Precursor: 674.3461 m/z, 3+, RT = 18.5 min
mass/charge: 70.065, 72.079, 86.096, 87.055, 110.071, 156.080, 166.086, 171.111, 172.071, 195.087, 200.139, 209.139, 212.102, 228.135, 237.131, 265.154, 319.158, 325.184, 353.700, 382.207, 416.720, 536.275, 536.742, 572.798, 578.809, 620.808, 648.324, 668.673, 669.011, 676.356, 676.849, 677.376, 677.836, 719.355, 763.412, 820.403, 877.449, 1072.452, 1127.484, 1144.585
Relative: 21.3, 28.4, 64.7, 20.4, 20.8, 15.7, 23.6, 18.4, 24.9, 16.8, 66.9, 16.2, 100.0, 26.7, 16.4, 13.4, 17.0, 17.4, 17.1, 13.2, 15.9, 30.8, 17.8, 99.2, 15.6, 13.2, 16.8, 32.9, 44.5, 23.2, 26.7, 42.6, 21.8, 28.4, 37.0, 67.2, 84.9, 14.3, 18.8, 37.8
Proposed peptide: HVEAVGLGNPNITATVEGDK [90%]
Modified residues: none
Monoisotopic mass: 2020.0225 Da
Error: -3.0 ppm
Matched intensity: 79%
Bond coverage: 9 of 19
Measured neutral mass: 2020.016 Da
Fragment annotation: imm. P (70.07), imm. V (72.08), imm. L/I (86.10), imm. N (87.06), imm. H (110.07), AV internal (171.11), GN internal (172.07), NI-CO internal (200.14), a2 (209.14), NP internal (212.10), NI internal (228.14), b2 (237.13), y3 (319.16), PNI internal (325.18), b7^2 (353.70), b8^2 (382.21), b5 (536.28), y11^2 (572.80), y12-H2O^2 (620.81), y6 (648.32), p-NH3^3 (668.67), p-NH3^3 isotope (669.01), y7 (719.36), b8 (763.41), y8 (820.40), b9 (877.45), y11 (1144.59)

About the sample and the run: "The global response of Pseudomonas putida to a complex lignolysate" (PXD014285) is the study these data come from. Sample source (organism): Pseudomonas putida KT2440. Sample conditions: strain: KT2440; material: cell pellet; time: 10 hours. Digestion of the proteins employed trypsin. The experiment used 6550 iFunnel Q-TOF LC/MS as its mass spectrometer.